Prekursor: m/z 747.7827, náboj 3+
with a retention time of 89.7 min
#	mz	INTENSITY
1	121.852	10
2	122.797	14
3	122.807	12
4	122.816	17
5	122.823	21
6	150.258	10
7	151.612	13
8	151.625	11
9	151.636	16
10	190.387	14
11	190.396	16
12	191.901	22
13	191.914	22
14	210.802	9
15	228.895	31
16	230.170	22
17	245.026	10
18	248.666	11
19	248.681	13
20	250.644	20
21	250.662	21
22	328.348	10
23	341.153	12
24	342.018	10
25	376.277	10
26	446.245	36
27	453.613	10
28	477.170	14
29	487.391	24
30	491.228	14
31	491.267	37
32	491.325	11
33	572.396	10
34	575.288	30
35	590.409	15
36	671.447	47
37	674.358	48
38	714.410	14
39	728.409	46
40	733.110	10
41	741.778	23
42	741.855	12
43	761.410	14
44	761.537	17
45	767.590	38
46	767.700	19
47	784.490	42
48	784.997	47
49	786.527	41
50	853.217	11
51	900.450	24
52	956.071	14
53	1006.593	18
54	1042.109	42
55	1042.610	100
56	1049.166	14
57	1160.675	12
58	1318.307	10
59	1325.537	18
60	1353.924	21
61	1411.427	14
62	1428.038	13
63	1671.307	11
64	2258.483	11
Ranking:
#1 (tmt)-TDEVPEPTK(tmt)PVTIK(tmt) (confidence 99%)
Modified residues: a TMT 6/10/11-plex tag on the N-terminus, a TMT 6/10/11-plex tag on K9 and a TMT 6/10/11-plex tag on K14; Elemental formula: C93[13C]12H176N19[15N]3O30; Error: +1.2 ppm; Bonds covered: 9 of 13; Neutral mass: 2240.326 Da; Order not shown by the fragments: P5-E6, P7-T8, P10-V11, T12-I13
Fragment assignments:
230.170,whole tag
376.277,y1
446.245,b2
572.396,y6 2+
575.288,b3
590.409,y3
671.447,y8 2+
674.358,b4
728.409,b9 2+
741.778,prec-H2O 3+
784.490,y10 2+
784.997,y10 2+ iso1
786.527,y5
900.450,b6
956.071,y13 2+

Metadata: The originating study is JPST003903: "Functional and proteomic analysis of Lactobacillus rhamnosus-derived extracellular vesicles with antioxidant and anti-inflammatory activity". Origin (species): Lacticaseibacillus rhamnosus. Sample details: strain: BS-Pro-8 (KCTC 15876BP); material: bacterial vesicles (extracellular vesicles and cell-derived vesicles, pooled); method: TMT 6-plex, nano-LC C18, Orbitrap Exploris 480; tmt channels: extracellular vesicles and cell-derived vesicles. The protease here was trypsin. Fragmented using HCD.